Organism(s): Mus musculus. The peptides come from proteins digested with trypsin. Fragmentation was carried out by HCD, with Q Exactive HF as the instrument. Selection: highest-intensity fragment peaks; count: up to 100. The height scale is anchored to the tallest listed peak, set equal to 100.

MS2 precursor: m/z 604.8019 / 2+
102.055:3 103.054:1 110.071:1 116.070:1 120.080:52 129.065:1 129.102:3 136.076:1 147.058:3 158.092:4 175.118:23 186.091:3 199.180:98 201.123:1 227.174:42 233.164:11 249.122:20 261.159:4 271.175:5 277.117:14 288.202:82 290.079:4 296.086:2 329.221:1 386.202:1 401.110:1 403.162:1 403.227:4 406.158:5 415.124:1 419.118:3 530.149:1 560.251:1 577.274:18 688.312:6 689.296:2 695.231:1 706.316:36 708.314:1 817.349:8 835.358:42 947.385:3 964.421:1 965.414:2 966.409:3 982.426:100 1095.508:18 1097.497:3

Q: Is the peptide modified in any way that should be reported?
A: Yes. To report: propionamide on C6.

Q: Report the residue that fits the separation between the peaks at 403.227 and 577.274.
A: The interval measures 174.047 and matches cysteine (C) with propionamide, residue mass 174.046.

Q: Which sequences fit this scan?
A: ILFEEC(pam)DLR (90%)

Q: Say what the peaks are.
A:
mz,ion
102.055,imm(E)
120.080,imm(F)
158.092,y1-NH3
175.118,y1
199.180,a2
227.174,b2
233.164,internal LF-CO
249.122,internal FE-CO
261.159,internal LF
271.175,y2-NH3
277.117,internal FE
288.202,y2
290.079,internal C(pam)D
386.202,y3-NH3
401.110,internal EC(pam)D-H2O
403.162,internal C(pam)DL
403.227,y3
406.158,internal FEE
419.118,internal EC(pam)D
560.251,y4-NH3
577.274,y4
688.312,y5-H2O
689.296,y5-NH3
706.316,y5
817.349,y6-H2O
835.358,y6
964.421,y7-H2O
982.426,y7
1095.508,y8